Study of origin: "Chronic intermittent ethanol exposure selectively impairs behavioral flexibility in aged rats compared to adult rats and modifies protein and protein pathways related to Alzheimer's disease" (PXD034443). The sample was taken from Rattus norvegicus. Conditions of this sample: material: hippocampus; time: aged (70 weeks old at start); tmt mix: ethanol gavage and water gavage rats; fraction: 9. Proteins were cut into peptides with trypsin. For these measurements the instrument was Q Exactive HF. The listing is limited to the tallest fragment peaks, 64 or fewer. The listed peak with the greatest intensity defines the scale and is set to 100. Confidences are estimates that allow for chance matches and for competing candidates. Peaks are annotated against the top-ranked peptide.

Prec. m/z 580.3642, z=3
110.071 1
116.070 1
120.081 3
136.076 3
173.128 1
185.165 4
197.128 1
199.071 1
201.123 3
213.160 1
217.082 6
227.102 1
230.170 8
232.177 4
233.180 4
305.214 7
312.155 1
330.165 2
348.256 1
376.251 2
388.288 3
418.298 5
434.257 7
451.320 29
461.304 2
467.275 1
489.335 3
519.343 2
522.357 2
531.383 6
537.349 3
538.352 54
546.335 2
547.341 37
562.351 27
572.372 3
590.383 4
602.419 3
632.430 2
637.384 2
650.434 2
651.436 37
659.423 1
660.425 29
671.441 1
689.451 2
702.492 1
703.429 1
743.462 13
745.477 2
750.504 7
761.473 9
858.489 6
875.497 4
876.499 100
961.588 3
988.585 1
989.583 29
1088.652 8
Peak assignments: internal IS-CO 173.128, internal LV-CO 185.165, internal TD-H2O 199.071, internal IS 201.123, internal LV 213.160, internal TD 217.082, cleaved tag 305.214, internal ITD-H2O 312.155, internal ITD 330.165, b1 434.257, y1 451.320, a2 519.343, y2 538.352, b2 547.341, a3 632.430, y3 651.436, b3 660.425, b4-H2O 743.462, y4 750.504, b4 761.473, b5-H2O 858.489, b5 876.499, y6-NH3 961.588, b6 989.583, b7 1088.652
Sequence: (tmtpro)-Q(deam)LITDLVISK(tmtpro)
Posterior probability: 99%
PTMs: a TMTpro tag on the N-terminus, deamidation on Q1 and a TMTpro tag on K10
Molecular formula: C67[13C]14H141N13[15N]4O23
Calculated mass: 1738.0737 Da
Backbone bonds with an ion: 9 of 9
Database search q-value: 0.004
Order not shown by the fragments: none